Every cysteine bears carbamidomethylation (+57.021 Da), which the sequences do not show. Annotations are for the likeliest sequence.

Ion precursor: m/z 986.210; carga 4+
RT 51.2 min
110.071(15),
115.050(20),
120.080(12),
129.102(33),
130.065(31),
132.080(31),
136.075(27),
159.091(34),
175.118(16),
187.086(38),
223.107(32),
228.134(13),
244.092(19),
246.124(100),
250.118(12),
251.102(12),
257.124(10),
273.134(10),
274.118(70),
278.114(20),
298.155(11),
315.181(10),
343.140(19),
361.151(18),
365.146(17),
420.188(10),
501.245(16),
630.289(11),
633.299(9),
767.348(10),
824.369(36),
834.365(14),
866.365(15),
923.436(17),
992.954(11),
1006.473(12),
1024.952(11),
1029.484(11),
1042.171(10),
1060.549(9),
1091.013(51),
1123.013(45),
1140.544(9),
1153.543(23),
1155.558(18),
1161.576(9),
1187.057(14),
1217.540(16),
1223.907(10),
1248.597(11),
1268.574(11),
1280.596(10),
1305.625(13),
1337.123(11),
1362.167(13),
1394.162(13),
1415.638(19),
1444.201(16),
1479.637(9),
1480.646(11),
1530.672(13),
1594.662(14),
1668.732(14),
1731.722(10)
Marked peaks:
mz,ion
110.071,H immonium
120.080,F immonium
136.075,Y immonium
159.091,W immonium
175.118,y1
223.107,int(SY-28)
228.134,int(QV)
246.124,a2
250.118,int(YN-28)
251.102,int(SY)
257.124,int(QQ)
274.118,b2
278.114,int(YN)
315.181,int(WK)
343.140,b3-18
361.151,b3
365.146,int(SYN)
420.188,int(YQQ)
501.245,y3
630.289,y4
767.348,y5
824.369,y6
834.365,y13-64(2+)
866.365,y13(2+)
923.436,y7
992.954,y16-64(2+)
1006.473,y8-64
1024.952,y16(2+)
1091.013,y18-64(2+)
1123.013,y18(2+)
1153.543,y9-64
1187.057,y19(2+)
1217.540,y9
1268.574,y10-64
1305.625,b21(2+)
1337.123,y21(2+)
1415.638,y11-64
1479.637,y11
1480.646,y11 iso1
1530.672,y12-64
1594.662,y12
1731.722,y13
Leading candidate: SWSYNYQQVLNWKPVFGLHDFDFM[+15.9949]VGHEYYR, very strong
Mods: oxidation on M24
Theoretical neutral mass: 3940.8097 Da
Backbone bonds with an ion: 17 of 30
Observed mass: 3940.811 Da

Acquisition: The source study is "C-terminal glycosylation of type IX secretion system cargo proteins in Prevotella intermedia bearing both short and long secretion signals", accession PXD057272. Species of origin: Prevotella intermedia ATCC 25611 = DSM 20706. Sample details: strain: ATCC 25611; medium: brain-heart infusion and tryptic soy broth with hemin, vitamin K and cysteine; time: 24 h growth. Digestion: trypsin. Which instrument? Orbitrap Fusion Lumos.